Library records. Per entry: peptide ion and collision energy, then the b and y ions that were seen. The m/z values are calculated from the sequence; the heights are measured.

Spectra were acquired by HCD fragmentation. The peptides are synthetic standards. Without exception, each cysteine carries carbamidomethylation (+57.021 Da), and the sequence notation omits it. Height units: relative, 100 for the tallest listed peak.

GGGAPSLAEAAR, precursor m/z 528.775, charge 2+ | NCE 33
115.050	5	b(2)+
172.072	82	b(3)+
175.119	8	y(1)+
243.109	28	b(4)+
246.156	3	y(2)+
315.682	1	y(6)++
317.193	12	y(3)+
340.162	3	b(5)+
359.198	1	y(7)++
407.725	100	y(8)++
427.194	1	b(6)+
443.243	2	y(9)++
446.236	13	y(4)+
517.273	30	y(5)+
540.278	1	b(7)+
611.315	1	b(8)+
630.357	19	y(6)+
717.389	28	y(7)+
740.357	1	b(9)+
814.442	100	y(8)+
885.479	1	y(9)+
942.500	1	y(10)+

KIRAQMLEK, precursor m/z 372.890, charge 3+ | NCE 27
147.113	39	y(1)+
276.155	7	y(2)+
364.715	4	b(6)++
389.239	5	y(3)+
421.257	6	b(7)++
438.242	11	y(7)++
485.779	9	b(8)++
494.784	100	y(8)++
520.280	5	y(4)+

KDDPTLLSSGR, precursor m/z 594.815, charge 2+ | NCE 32
175.119	2	y(1)+
232.140	1	y(2)+
244.129	8	b(2)+
319.172	3	y(3)+
359.156	39	b(3)+
406.204	13	y(4)+
415.740	4	y(8)++
456.209	1	b(4)+
473.254	1	y(9)++
519.289	16	y(5)+
557.257	1	b(5)+
632.373	9	y(6)+
670.341	3	b(6)+
733.420	9	y(7)+
783.425	2	b(7)+
830.473	100	y(8)+
870.457	1	b(8)+
945.500	19	y(9)+
957.489	1	b(9)+
1014.510	1	b(10)+
1060.527	26	y(10)+

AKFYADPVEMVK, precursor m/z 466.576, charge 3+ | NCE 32
147.113	59	y(1)+
200.139	28	b(2)+
246.181	37	y(2)+
291.158	2	b(5)++
347.208	18	b(3)+
348.671	8	b(6)++
351.696	100	y(6)++
377.222	31	y(3)+
397.198	3	b(7)++
409.210	3	y(7)++
506.264	98	y(4)+
510.271	32	b(4)+
581.308	28	b(5)+
605.333	53	y(5)+
626.308	8	b(11)++
663.842	1	y(11)++
696.335	55	b(6)+
702.385	71	y(6)+
793.388	6	b(7)+
817.412	6	y(7)+
888.450	3	y(8)+
892.456	1	b(8)+

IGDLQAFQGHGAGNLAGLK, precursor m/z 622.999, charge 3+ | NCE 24
147.113	3	y(1)+
159.113	1	y(3)++
171.113	16	b(2)+
260.197	1	y(2)+
286.140	41	b(3)+
317.218	3	y(3)+
388.255	2	y(4)+
399.224	9	b(4)+
469.264	3	y(10)++
497.775	7	y(11)++
501.340	1	y(5)+
527.282	8	b(5)+
534.267	2	b(10)++
561.804	8	y(12)++
562.778	1	b(11)++
598.320	4	b(6)+
615.382	1	y(6)+
635.339	37	y(13)++
670.857	82	y(14)++
672.404	3	y(7)+
683.829	1	b(14)++
734.886	59	y(15)++
740.371	1	b(15)++
743.441	2	y(8)+
745.388	1	b(7)+
775.889	1	b(16)++
791.428	25	y(16)++
800.462	9	y(9)+
804.400	2	b(17)++
848.942	38	y(17)++
860.942	1	b(18)++
873.446	1	b(8)+
877.453	100	y(18)++
930.468	1	b(9)+
937.521	2	y(10)+
994.543	3	y(11)+
1122.601	1	y(12)+
1269.670	1	y(13)+
1340.707	1	y(14)+
1366.650	1	b(14)+
1607.792	1	b(17)+

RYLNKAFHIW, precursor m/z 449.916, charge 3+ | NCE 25
205.097	30	y(1)+
318.181	13	y(2)+
320.172	4	b(2)+
337.176	3	y(5)++
338.200	1	b(5)++
373.719	7	b(6)++
401.224	3	y(6)++
433.256	13	b(3)+
447.253	2	b(7)++
455.240	4	y(3)+
458.245	1	y(7)++
515.783	100	b(8)++
547.299	14	b(4)+
572.325	66	b(9)++
602.309	10	y(4)+
673.346	13	y(5)+
675.394	5	b(5)+
746.431	1	b(6)+
801.441	2	y(6)+
893.499	2	b(7)+

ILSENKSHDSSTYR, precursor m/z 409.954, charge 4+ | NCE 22
175.119	1	y(1)+
220.119	1	y(3)++
227.175	5	b(2)+
263.635	1	y(4)++
303.831	1	b(8)+++
307.151	1	y(5)++
314.207	1	b(3)+
338.182	2	y(2)+
342.173	2	b(9)+++
360.840	1	y(9)+++
364.664	1	y(6)++
371.184	2	b(10)+++
398.855	6	y(10)+++
433.194	1	y(7)++
439.230	3	y(3)+
441.869	1	y(11)+++
443.250	1	b(4)+
455.243	1	b(8)++
470.880	84	y(12)+++
476.710	2	y(8)++
508.574	100	y(13)+++
512.757	1	b(9)++
526.262	5	y(4)+
540.757	1	y(9)++
556.273	1	b(10)++
557.293	1	b(5)+
597.779	5	y(10)++
599.789	1	b(11)++
613.294	4	y(5)+
662.300	5	y(11)++
705.816	8	y(12)++
728.321	2	y(6)+
865.380	1	y(7)+
952.412	1	y(8)+

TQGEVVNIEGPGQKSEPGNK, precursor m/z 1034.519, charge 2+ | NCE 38
147.113	4	y(1)+
230.114	76	b(2)+
261.156	10	y(2)+
287.135	30	b(3)+
318.177	13	y(3)+
415.230	100	y(4)+
416.178	47	b(4)+
515.246	16	b(5)+
614.302	12	y(12)++
614.314	12	b(6)+
631.305	25	y(6)+
759.400	22	y(7)+
1041.532	23	y(10)+
1098.554	43	y(11)+
1227.596	19	y(12)+
1340.680	6	y(13)+
1437.733	6	b(14)+
1454.723	12	y(14)+
1553.792	7	y(15)+

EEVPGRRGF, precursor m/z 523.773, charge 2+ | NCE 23
166.086	6	y(1)+
259.092	9	b(2)+
345.196	7	y(6)++
358.161	5	b(3)+
394.730	100	y(7)++
412.722	9	b(7)++
441.233	4	b(8)++
459.251	36	y(8)++